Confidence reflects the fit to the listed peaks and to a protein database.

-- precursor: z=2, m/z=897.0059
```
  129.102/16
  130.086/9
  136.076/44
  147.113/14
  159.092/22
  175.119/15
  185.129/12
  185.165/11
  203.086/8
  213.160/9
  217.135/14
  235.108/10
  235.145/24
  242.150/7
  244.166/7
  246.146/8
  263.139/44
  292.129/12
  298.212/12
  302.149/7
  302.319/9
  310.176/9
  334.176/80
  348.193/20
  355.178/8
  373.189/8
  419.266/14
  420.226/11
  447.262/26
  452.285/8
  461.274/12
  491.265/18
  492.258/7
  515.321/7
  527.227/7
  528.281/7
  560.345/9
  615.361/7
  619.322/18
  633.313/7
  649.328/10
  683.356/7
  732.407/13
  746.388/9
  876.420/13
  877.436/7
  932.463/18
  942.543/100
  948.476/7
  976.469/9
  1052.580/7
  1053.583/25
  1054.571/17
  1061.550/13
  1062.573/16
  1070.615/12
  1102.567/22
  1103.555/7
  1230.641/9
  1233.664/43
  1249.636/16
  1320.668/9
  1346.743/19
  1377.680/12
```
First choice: VYALLYQPLLQAC[Carbamidomethyl]LK
Chance of being right: 0.99
Not ruled out: nothing close
Mods: carbamidomethylation on C13
Calculated monoisotopic mass: 1791.9957 Da
Matched intensity: 62%
Cleavages seen: 10 of 14
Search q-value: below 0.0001
Protein's organism: Giardia duodenalis
Observed mass: 1791.997 Da
Fragment assignments: 147.113 y1, 420.226 y3, 491.265 y4, 619.322 y5, 732.407 y6, 942.543 y8, 1233.664 y10, 1346.743 y11, 263.139 b2, 334.176 b3, 447.262 b4, 560.345 b5, 129.102 y1-H2O, 130.086 y1-NH3, 1053.583 y9-NH3, 235.145 a2, 419.266 a4, 185.129 int. AL, 235.108 int. YA, 242.150 int. LQ, 292.129 int. YQ, 298.212 int. ALL, 348.193 int. YAL, 452.285 int. QPLL, 461.274 int. YALL, 683.356 int. PLLQAC[Carbamidomethyl], 136.076 immonium Y

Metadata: Taxonomy: Giardia duodenalis assemblage B. Experimental condition: strain: WBC6; material: trophozoites; genotype: wild type (untransfected); medium: modified TYI-S-33. Protease used: trypsin. Setup: Q Exactive HF, HCD.